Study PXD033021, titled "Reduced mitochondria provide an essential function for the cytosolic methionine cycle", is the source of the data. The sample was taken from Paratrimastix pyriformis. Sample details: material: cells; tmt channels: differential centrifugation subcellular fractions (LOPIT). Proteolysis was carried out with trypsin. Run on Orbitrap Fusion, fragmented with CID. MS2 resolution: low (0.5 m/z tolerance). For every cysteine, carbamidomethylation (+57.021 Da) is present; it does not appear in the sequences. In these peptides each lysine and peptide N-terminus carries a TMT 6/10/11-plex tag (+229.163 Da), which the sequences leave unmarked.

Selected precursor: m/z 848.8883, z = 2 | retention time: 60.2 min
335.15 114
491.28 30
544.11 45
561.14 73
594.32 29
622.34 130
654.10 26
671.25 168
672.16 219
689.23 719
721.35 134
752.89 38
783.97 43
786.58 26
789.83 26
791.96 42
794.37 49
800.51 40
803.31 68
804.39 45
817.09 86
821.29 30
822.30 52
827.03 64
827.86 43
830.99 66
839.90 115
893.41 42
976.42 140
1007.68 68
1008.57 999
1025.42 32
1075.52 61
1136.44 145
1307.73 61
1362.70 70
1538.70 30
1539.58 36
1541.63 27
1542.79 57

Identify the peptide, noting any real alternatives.
1. CTMVTADQPECR - 0.99

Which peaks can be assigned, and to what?
- 335.15: y_2
- 491.28: b_2
- 544.11: y_4-NH3
- 561.14: y_4
- 594.32: a_3
- 622.34: b_3
- 671.25: y_5-H2O
- 672.16: y_5-NH3
- 689.23: y_5
- 721.35: b_4
- 794.37: a_5
- 822.30: b_5
- 839.90: precursor-H2O(2+)
- 893.41: b_6
- 976.42: y_8
- 1008.57: b_7
- 1075.52: y_9
- 1136.44: b_8
- 1307.73: y_11
- 1362.70: b_10

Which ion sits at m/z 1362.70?
Ion: b_10. m/z: 1362.70. Corresponds to the first 10 residues (CTMVTADQPE), charge 1+.

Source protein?
beta-N-acetylhexosaminidase (PAPYR_883, A0ABQ8UT37), residues 802 to 813.

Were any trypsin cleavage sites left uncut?
Missed sites: 0.